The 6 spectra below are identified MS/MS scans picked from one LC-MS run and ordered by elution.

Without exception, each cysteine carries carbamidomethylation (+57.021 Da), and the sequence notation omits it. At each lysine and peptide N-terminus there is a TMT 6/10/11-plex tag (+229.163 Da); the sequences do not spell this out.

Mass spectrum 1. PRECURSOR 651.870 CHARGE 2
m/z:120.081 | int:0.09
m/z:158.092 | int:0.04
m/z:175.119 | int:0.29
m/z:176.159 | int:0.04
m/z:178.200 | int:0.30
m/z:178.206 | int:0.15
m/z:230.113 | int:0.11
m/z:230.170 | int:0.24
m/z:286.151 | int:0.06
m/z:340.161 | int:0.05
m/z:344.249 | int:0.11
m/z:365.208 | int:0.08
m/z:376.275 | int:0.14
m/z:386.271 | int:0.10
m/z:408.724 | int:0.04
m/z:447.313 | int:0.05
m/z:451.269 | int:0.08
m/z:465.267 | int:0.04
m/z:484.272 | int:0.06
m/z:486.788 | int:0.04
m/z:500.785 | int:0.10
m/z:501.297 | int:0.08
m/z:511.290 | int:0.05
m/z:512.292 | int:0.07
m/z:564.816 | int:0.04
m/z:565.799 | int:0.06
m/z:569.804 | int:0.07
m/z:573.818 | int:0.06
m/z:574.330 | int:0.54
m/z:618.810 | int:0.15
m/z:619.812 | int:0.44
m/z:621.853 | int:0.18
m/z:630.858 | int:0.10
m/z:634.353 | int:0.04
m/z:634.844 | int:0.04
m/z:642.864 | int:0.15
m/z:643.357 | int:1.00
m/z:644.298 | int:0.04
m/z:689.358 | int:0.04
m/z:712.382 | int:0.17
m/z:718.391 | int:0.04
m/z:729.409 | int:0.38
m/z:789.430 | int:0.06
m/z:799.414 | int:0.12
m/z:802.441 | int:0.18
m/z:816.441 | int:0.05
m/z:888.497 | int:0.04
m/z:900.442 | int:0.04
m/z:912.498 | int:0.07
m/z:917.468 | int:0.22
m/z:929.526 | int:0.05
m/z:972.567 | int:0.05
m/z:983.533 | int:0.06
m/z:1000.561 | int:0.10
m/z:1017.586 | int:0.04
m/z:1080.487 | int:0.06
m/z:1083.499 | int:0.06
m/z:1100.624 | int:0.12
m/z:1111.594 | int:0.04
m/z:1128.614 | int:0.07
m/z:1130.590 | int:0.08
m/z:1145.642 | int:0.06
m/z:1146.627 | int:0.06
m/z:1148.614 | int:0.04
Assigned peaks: 158.092 y1-NH3; 175.119 y1; 230.170 tag ion; 286.151 y2-NH3; 365.208 b4²⁺; 386.271 b1; 408.724 b5²⁺; 465.267 b6²⁺; 484.272 b2-NH3; 500.785 b7²⁺; 501.297 b2; 564.816 b8²⁺; 574.330 y5; 642.864 p-H2O²⁺; 643.357 p-NH3²⁺; 689.358 y6; 712.382 b4-NH3; 729.409 b4; 799.414 b5-NH3; 802.441 y7; 816.441 b5; 900.442 y8-NH3; 912.498 b6-NH3; 917.468 y8; 929.526 b6; 972.567 a7; 983.533 b7-NH3; 1000.561 b7; 1100.624 a8; 1111.594 b8-NH3; 1128.614 b8
Assignment: RDIDSLAQR
Estimated confidence: 99%
PTMs: only the fixed ones
Intensity explained: 60%
Bond coverage: 8 of 8
Precursor neutral mass: 1301.725 Da

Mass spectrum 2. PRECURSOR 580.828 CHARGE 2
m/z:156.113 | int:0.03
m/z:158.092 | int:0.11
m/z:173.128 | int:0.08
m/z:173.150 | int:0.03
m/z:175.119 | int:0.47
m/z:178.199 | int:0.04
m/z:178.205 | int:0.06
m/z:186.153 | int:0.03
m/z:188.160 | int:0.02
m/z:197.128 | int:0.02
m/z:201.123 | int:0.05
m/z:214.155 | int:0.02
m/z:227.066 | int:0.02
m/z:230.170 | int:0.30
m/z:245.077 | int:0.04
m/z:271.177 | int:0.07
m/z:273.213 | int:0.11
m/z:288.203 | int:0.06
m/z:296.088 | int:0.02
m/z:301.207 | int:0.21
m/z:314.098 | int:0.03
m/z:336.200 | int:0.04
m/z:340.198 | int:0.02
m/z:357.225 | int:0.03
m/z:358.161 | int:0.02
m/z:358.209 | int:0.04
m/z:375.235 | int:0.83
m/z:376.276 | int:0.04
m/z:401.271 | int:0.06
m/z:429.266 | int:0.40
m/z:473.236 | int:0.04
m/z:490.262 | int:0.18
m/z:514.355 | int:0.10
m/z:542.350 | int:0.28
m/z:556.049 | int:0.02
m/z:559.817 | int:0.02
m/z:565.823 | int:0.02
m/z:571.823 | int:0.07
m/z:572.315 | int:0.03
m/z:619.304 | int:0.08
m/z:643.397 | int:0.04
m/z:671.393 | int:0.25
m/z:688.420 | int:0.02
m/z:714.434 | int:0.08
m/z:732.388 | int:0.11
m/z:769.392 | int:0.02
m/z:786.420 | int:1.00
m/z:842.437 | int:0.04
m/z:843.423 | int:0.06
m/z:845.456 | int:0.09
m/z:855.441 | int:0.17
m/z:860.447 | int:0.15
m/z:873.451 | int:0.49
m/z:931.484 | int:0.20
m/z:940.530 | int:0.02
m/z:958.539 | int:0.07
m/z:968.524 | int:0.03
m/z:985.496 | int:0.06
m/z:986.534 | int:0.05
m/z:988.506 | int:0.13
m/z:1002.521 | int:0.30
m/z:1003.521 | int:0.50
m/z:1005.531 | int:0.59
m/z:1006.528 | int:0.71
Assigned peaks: 158.092 y1-NH3; 173.128 int SL-CO; 175.119 y1; 201.123 int SL; 227.066 int ED-H2O; 230.170 tag ion; 245.077 int ED; 271.177 y2-NH3; 273.213 a1; 288.203 y2; 301.207 b1; 357.225 y3-H2O; 358.161 int IED; 358.209 y3-NH3; 375.235 y3; 401.271 a2; 429.266 b2; 473.236 y4-NH3; 490.262 y4; 514.355 a3; 542.350 b3; 571.823 p-H2O²⁺; 572.315 p-NH3²⁺; 619.304 y5; 643.397 a4; 671.393 b4; 732.388 y6; 769.392 b5-NH3; 786.420 b5; 842.437 y7-H2O; 843.423 y7-NH3; 845.456 a6; 855.441 b6-H2O; 860.447 y7; 873.451 b6; 958.539 a7; 968.524 b7-H2O; 986.534 b7
Assignment: AQIEDSLR
Estimated confidence: 99%
PTMs: only the fixed ones
Intensity explained: 67%
Bond coverage: 7 of 7
Precursor neutral mass: 1159.641 Da

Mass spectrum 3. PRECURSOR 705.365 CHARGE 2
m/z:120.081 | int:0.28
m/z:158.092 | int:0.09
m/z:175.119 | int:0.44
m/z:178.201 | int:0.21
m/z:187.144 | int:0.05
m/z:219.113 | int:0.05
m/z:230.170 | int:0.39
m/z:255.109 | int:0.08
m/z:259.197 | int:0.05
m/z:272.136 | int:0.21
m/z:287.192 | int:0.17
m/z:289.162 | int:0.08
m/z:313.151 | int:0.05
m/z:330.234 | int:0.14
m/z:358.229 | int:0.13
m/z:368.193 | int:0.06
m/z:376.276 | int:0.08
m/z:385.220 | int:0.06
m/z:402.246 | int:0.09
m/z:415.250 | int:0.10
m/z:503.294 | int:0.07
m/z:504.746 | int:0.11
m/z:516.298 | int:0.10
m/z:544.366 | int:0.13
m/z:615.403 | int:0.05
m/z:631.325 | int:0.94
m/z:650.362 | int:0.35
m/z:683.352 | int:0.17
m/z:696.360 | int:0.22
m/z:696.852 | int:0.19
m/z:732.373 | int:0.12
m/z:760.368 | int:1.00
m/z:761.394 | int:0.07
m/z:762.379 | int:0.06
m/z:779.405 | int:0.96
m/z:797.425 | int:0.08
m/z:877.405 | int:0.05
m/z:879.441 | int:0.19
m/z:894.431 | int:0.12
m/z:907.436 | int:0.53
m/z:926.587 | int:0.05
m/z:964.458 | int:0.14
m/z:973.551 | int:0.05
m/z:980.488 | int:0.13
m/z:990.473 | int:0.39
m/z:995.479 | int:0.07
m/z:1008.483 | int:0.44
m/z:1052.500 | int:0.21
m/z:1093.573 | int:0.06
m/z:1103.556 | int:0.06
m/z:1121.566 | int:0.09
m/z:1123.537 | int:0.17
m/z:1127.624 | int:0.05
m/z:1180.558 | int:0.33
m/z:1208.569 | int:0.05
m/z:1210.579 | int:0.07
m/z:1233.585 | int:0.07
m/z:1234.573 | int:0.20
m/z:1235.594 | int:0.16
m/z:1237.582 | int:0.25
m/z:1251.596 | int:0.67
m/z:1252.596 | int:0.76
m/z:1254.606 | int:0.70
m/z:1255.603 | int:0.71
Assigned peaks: 120.081 immonium F; 158.092 y1-NH3; 175.119 y1; 230.170 tag ion; 259.197 a1; 272.136 y2-NH3; 287.192 b1; 289.162 y2; 330.234 a2; 358.229 b2; 385.220 y3-NH3; 402.246 y3; 415.250 b3; 503.294 y4; 516.298 b4; 631.325 b5; 650.362 y5; 696.360 p-H2O²⁺; 696.852 p-NH3²⁺; 732.373 a6; 760.368 b6; 761.394 y6-H2O; 762.379 y6-NH3; 779.405 y6; 877.405 y7-NH3; 879.441 a7; 894.431 y7; 907.436 b7; 980.488 a8; 990.473 b8-H2O; 995.479 y8; 1008.483 b8; 1052.500 y9; 1093.573 a9; 1103.556 b9-H2O; 1121.566 b9; 1123.537 y10
Assignment: GAGTDEFTLNR
Estimated confidence: 99%
PTMs: only the fixed ones
Intensity explained: 62%
Bond coverage: 10 of 10
Precursor neutral mass: 1408.715 Da

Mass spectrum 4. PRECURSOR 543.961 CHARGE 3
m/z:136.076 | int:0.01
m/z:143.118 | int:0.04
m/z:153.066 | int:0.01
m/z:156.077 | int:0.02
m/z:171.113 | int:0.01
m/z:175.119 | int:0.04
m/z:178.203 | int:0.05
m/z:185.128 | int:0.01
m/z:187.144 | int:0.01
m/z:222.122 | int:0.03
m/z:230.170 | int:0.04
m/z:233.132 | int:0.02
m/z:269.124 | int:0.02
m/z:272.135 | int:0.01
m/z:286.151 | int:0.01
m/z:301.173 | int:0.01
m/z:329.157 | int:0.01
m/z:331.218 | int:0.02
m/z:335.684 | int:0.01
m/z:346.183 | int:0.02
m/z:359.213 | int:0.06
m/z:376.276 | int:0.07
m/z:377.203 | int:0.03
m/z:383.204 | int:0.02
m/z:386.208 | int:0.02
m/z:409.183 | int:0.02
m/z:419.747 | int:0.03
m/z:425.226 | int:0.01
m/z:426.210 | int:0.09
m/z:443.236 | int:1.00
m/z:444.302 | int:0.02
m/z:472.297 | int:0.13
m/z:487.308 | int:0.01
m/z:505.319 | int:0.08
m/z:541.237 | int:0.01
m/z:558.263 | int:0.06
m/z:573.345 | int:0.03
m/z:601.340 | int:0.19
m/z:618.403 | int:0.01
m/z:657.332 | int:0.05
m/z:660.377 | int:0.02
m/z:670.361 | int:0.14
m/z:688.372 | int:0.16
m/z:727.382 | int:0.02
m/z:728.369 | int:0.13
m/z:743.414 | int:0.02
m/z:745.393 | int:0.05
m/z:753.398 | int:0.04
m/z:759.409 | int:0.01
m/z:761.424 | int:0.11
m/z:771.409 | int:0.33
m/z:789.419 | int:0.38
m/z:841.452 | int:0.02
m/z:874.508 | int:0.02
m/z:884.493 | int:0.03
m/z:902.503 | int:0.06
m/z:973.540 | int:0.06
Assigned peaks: 143.118 int AV-CO; 171.113 int AV; 175.119 y1; 185.128 int IA; 222.122 y4²⁺; 230.170 tag ion; 269.124 int PGN; 272.135 y2-NH3; 329.157 y3-NH3; 331.218 a1; 346.183 y3; 359.213 b1; 425.226 y4-H2O; 426.210 y4-NH3; 443.236 y4; 444.302 a2; 472.297 b2; 541.237 y5-NH3; 558.263 y5; 573.345 a3; 601.340 b3; 657.332 y6; 660.377 a4; 670.361 b4-H2O; 688.372 b4; 728.369 y7; 761.424 a5; 771.409 b5-H2O; 789.419 b5; 841.452 y8; 874.508 a6; 884.493 b6-H2O; 902.503 b6; 973.540 b7
Assignment: ELESTIAVDPGNR
Estimated confidence: 99%
PTMs: only the fixed ones
Intensity explained: 84%
Bond coverage: 11 of 12
Precursor neutral mass: 1628.861 Da

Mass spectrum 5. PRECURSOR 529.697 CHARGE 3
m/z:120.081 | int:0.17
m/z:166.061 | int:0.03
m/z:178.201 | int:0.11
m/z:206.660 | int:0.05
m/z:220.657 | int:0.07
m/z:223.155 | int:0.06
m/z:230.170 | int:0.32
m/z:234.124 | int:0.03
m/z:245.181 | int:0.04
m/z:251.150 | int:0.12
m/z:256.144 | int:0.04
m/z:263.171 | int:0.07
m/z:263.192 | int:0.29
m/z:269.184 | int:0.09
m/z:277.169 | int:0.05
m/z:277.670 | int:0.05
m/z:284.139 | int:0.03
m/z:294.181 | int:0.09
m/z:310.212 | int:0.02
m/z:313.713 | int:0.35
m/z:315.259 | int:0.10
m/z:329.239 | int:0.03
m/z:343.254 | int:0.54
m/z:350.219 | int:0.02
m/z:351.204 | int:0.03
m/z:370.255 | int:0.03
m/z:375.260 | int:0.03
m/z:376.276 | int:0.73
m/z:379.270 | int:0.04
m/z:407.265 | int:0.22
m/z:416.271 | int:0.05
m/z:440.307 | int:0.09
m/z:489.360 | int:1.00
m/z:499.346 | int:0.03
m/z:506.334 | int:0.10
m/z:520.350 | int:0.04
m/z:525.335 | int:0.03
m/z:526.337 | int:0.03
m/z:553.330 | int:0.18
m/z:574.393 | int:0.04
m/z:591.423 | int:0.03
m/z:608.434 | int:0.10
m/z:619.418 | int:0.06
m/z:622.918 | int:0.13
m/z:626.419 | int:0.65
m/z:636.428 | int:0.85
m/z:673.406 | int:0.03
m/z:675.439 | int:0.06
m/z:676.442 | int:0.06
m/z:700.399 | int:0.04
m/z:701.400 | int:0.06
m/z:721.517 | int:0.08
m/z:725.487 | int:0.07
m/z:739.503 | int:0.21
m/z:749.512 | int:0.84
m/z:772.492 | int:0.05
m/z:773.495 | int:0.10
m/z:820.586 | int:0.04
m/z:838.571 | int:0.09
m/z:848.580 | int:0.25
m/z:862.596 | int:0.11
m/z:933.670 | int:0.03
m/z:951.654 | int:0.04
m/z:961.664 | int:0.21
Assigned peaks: 223.155 int LH-CO; 230.170 tag ion; 245.181 y2²⁺; 251.150 int LH; 294.181 int PPV; 310.212 int PVL; 313.713 y3²⁺; 315.259 a1; 343.254 b1; 350.219 int VLH; 370.255 y4²⁺; 376.276 y1; 407.265 int PPVL; 440.307 b2; 489.360 y2; 506.334 int PPVLV; 574.393 y8²⁺; 608.434 a4; 619.418 int PPVLVL; 622.918 y9²⁺; 626.419 y3; 636.428 b4; 721.517 a5; 739.503 y4; 749.512 b5; 820.586 a6; 838.571 y5; 848.580 b6; 933.670 a7; 951.654 y6; 961.664 b7
Assignment: LPPVLVLHLK
Estimated confidence: 98%
PTMs: only the fixed ones
Intensity explained: 78%
Bond coverage: 8 of 9
Precursor neutral mass: 1586.069 Da

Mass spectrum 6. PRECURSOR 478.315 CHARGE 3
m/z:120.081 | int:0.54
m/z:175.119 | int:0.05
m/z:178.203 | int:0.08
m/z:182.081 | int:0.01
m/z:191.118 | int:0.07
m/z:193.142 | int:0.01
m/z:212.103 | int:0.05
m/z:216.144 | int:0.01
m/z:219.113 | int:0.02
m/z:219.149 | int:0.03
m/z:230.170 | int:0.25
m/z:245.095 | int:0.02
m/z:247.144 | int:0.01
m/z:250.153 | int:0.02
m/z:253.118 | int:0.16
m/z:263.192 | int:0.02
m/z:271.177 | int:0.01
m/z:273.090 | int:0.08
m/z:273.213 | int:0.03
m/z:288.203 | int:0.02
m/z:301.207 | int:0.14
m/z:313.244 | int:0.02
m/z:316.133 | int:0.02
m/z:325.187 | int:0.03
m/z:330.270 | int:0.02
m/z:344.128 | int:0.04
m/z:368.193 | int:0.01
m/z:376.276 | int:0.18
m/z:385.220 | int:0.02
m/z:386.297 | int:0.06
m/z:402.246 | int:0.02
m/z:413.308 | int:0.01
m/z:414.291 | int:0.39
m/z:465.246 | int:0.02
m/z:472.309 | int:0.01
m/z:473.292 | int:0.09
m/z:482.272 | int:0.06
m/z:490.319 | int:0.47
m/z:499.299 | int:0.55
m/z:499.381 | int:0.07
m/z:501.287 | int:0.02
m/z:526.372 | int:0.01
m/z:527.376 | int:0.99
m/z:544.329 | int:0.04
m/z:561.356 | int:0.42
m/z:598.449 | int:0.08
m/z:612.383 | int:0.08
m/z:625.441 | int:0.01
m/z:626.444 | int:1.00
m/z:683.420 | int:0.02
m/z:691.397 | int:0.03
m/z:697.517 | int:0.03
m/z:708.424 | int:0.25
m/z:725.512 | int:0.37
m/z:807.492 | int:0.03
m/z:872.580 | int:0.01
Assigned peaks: 120.081 immonium F; 191.118 int FA-CO; 219.113 int FA; 219.149 int VF-CO; 230.170 tag ion; 247.144 int VF; 273.213 a1; 301.207 b1; 376.276 y1; 386.297 a2; 414.291 b2; 472.309 p-H2O³⁺; 473.292 y2-NH3; 490.319 y2; 499.381 a3; 527.376 b3; 544.329 y3-NH3; 561.356 y3; 598.449 a4; 626.444 b4; 691.397 y4-NH3; 697.517 a5; 708.424 y4; 725.512 b5; 807.492 y5; 872.580 b6
Assignment: AILVVFANK
Estimated confidence: 99%
PTMs: only the fixed ones
Intensity explained: 79%
Bond coverage: 8 of 8
Precursor neutral mass: 1431.923 Da

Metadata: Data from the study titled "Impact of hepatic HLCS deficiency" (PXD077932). The sample originates from Mus musculus. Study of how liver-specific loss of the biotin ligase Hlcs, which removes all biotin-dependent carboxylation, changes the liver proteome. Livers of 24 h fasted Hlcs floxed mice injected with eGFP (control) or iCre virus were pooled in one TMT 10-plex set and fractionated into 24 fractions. The sample: run type: fraction series; material: liver; genotype: Hlcs floxed; time: 24 h fasted; tmt mix: eGFP-injected control and iCre-injected Hlcs liver knockout; fraction: 23. Peptides were generated by digestion with trypsin. Setup: Orbitrap Fusion Lumos, HCD.